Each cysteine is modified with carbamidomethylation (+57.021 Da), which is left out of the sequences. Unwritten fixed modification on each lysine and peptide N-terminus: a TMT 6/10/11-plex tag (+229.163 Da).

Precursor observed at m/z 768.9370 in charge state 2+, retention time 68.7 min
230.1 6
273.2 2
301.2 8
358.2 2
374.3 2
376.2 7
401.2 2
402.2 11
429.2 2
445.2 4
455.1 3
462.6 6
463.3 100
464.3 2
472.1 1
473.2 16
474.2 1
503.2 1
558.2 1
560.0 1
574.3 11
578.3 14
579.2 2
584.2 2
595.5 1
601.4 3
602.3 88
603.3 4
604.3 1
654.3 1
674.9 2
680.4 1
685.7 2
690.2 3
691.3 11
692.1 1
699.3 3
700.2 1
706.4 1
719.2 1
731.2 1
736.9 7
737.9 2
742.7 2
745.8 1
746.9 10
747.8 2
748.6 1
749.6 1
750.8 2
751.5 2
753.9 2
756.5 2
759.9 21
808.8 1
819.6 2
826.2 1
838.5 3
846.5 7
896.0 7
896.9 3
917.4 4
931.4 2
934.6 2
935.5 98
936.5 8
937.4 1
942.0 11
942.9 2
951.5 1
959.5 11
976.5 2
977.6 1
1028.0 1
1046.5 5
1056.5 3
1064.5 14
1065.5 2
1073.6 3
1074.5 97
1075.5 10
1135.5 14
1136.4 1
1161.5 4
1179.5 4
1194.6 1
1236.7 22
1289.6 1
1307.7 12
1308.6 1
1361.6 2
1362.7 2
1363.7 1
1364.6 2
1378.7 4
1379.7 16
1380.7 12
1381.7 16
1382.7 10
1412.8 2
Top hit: ATAEPFIDSK (firm, 99%)
Chemical formula: C64[13C]8H115N13[15N]2O21 | Theoretical neutral mass: 1535.8601 Da | Mass error: -0.4 ppm | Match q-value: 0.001 | From protein: Synapsin-2 (SYN2, Q92777) | Location: 302-311 | Organism: Homo sapiens | Neutral mass: 1535.859 Da | Cleavage: one end was not made by the enzyme | Residues whose order the peaks leave open: none
What each peak is:
y1 376.2
y2 463.3
y3 578.3
y4 691.3
y5 838.5
y6 935.5
y7 1064.5
y8 1135.5
y9 1236.7
b1 301.2
b2 402.2
b3 473.2
b4 602.3
b5 699.3
b6 846.5
b7 959.5
b8 1074.5
b9 1161.5
y1-H2O 358.2
y6-H2O 917.4
b3-H2O 455.1
b4-H2O 584.2
b8-H2O 1056.5
a1 273.2
a4 574.3
a7 931.4
parent-H2O^2 759.9
y2 13C 464.3
b3 13C 474.2
y3 13C 579.2
b4 13C 603.3
y4 13C 692.1
b5 13C 700.2
y6 13C 936.5
y7 13C 1065.5
b8 13C 1075.5
y8 13C 1136.4

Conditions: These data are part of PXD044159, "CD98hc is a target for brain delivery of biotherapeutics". Sample origin: Homo sapiens. The protease used was trypsin. Precursors were fragmented using CID; instrument: Orbitrap Fusion. Fragment m/z values are accurate only to about 0.5.